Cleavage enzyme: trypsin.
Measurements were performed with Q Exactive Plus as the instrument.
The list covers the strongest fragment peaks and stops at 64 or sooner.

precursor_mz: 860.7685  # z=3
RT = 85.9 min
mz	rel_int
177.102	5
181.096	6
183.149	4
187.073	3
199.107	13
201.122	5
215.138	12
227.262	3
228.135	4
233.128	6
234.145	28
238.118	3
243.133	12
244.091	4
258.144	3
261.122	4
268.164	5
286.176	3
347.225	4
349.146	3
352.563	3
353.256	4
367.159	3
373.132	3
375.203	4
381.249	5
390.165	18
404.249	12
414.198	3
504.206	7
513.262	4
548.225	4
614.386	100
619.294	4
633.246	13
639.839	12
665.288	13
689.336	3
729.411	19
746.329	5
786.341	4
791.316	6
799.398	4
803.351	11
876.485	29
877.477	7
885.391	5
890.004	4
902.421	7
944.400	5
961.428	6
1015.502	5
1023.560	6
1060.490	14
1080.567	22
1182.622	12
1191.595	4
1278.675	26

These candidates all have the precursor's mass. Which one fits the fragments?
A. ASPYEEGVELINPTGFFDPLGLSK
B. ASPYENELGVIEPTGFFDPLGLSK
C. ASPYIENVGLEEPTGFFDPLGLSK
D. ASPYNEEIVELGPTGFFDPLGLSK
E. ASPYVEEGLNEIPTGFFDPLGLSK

Choose B, ASPYENELGVIEPTGFFDPLGLSK. In terms of matched b and y ions, the counts are 11 for A, 14 for B, 10 for C, 11 for D and 11 for E.

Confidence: 99%
Fragment assignments:
m/z 234.145: y2 +SK
m/z 347.225: y3 +L
m/z 404.249: y4 +G
m/z 614.386: y6 +PL
m/z 729.411: y7 +D
m/z 876.485: y8 +F
m/z 1023.560: y9 +F
m/z 1080.567: y10 +G
m/z 1278.675: y12 +PT
m/z 639.839: y12++
m/z 548.225: b5
m/z 791.316: b7 +NE
m/z 961.428: b9 +LG
m/z 1060.490: b10 +V
m/z 238.118: b3-H2O
m/z 944.400: b9-NH3
m/z 228.135: a3
m/z 181.096: int PT-H2O
m/z 199.107: int PT
m/z 201.122: int LS
m/z 215.138: int EL-CO
m/z 233.128: int PY-CO
m/z 243.133: int EL
m/z 244.091: int EN
m/z 258.144: int GLS
m/z 261.122: int PY
m/z 268.164: int PLG
m/z 373.132: int ENE
m/z 381.249: int PLGL
m/z 390.165: int PYE
m/z 414.198: int NELG
m/z 504.206: int PYEN
m/z 633.246: int PYENE
m/z 665.288: int PTGFFD
m/z 746.329: int PYENEL